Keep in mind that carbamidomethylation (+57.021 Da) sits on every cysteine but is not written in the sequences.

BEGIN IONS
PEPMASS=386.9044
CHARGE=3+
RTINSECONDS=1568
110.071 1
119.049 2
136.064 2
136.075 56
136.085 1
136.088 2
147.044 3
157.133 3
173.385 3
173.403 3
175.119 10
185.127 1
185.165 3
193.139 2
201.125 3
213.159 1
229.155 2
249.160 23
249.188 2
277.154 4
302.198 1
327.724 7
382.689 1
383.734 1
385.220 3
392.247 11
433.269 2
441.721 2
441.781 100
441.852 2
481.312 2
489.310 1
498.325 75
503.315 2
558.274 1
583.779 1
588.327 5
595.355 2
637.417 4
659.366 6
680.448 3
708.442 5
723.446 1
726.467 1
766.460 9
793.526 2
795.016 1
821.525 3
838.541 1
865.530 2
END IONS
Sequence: YLVERPLLR, 0.99
Molecular formula: C54H91N15O13; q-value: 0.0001; Protein's organism: Ferrimicrobium acidiphilum; Measured neutral mass: 1157.691 Da; Order not fixed by the main ion series: R5-L8
Assigned peaks: 136.075 -> Imm-Y, 175.119 -> y1, 185.165 -> internal LV-CO, 213.159 -> internal LV, 249.160 -> a2, 277.154 -> b2, 327.724 -> y5 2+, 383.734 -> y6-NH3 2+, 385.220 -> internal VER, 392.247 -> y6 2+, 433.269 -> y7-NH3 2+, 441.781 -> y7 2+, 481.312 -> y4-NH3, 498.325 -> y8 2+, 637.417 -> y5-NH3, 766.460 -> y6-NH3, 865.530 -> y7-NH3

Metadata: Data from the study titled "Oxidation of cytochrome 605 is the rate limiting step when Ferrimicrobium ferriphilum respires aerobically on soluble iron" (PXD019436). The sample originates from Ferrimicrobium acidiphilum DSM 19497. Digestion: trypsin. These are HCD spectra acquired on Orbitrap Fusion.